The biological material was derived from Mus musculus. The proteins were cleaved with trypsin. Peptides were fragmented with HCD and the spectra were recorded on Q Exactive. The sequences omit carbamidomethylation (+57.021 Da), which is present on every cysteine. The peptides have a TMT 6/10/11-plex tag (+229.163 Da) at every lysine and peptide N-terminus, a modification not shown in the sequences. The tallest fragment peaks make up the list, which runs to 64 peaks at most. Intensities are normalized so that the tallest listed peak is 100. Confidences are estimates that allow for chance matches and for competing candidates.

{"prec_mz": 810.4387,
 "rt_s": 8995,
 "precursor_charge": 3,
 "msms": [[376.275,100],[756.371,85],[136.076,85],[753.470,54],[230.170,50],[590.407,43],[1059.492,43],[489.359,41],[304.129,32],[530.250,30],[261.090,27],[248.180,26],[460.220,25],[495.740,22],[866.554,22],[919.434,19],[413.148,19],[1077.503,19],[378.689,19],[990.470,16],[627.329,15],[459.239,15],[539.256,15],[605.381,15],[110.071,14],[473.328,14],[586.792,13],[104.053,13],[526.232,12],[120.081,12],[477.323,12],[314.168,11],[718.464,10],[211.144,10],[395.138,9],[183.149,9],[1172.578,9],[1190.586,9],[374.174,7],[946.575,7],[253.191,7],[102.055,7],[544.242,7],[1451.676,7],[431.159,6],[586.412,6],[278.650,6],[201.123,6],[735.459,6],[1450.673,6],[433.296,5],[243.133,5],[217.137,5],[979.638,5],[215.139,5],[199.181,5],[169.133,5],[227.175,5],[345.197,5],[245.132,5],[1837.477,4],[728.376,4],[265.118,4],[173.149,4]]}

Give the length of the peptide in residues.
Residues: 17.

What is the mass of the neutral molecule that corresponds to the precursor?
The expression (m/z − 1.00728) × 3 evaluates to 2428.294 Da.

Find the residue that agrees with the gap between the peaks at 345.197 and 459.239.
Measured gap 114.042 versus residue mass 114.043: a match to asparagine (N).

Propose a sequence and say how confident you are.
DNPAEYASLMEILYTLK (99%)

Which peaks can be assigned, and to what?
{"376.28": "y(1)", "756.37": "b(5)", "136.08": "imm Y", "753.47": "y(4)", "230.17": "whole tag", "590.41": "y(3)", "1059.49": "b(8)-18", "489.36": "y(2)", "261.09": "int(ME)", "866.55": "y(5)", "919.43": "b(6)", "1077.50": "b(8)", "990.47": "b(7)", "627.33": "b(4)", "459.24": "b(2)", "104.05": "imm M", "1172.58": "b(9)-18", "1190.59": "b(9)", "374.17": "int(LME)", "102.06": "imm E", "1451.68": "b(11) 13C", "201.12": "int(SL)", "735.46": "y(4)-18", "1450.67": "b(11)", "243.13": "int(EI)", "217.14": "int(LM-28)", "979.64": "y(6)", "215.14": "int(TL)", "199.18": "int(IL-28)", "227.18": "int(IL)", "345.20": "b(1)", "245.13": "int(LM)", "728.38": "a(5)", "265.12": "int(YT)"}

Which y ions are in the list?
y1, y2, y3, y4, y5 and y6.

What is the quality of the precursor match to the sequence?
The error is -0.9 ppm, given a calculated m/z of 810.4395.

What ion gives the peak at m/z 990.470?
Peak at m/z 990.470, assigned b(7): the first 7 residues (DNPAEYA), charge 1+.